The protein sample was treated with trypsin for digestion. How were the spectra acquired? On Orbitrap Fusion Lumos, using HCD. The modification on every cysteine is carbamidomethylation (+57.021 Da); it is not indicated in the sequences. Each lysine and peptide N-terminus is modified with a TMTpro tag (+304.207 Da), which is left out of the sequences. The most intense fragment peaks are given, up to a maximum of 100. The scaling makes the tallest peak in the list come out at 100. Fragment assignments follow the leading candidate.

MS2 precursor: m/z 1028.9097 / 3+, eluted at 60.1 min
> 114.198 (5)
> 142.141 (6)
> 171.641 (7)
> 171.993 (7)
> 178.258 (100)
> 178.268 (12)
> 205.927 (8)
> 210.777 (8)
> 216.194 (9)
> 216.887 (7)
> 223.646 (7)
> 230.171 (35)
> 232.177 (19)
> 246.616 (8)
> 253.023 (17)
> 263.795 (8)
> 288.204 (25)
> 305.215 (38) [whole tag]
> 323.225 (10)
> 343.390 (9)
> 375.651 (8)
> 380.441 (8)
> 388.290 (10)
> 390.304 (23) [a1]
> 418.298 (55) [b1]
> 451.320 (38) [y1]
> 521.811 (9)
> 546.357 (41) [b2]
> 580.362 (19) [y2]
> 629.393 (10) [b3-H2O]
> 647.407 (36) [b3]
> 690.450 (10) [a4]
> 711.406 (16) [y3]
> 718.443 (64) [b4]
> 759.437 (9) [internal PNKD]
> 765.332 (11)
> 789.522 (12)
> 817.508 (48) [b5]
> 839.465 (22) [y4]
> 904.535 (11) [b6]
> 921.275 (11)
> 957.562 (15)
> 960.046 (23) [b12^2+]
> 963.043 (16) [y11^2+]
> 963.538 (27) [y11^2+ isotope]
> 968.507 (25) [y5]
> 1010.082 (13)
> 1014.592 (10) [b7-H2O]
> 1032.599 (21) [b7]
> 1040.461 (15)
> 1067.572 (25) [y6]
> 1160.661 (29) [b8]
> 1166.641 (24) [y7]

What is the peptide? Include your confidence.
  LQTAVSQQPNKDVVEQMEK - 99%

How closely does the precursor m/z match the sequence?
The calculated m/z equals 1028.9108; accordingly, the error equals -1.1 ppm.

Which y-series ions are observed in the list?
y1, y2, y3, y4, y5, y6, y7 and y11.

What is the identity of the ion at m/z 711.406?
The ion y3 accounts for m/z 711.406: the last 3 residues (MEK), charge 1+.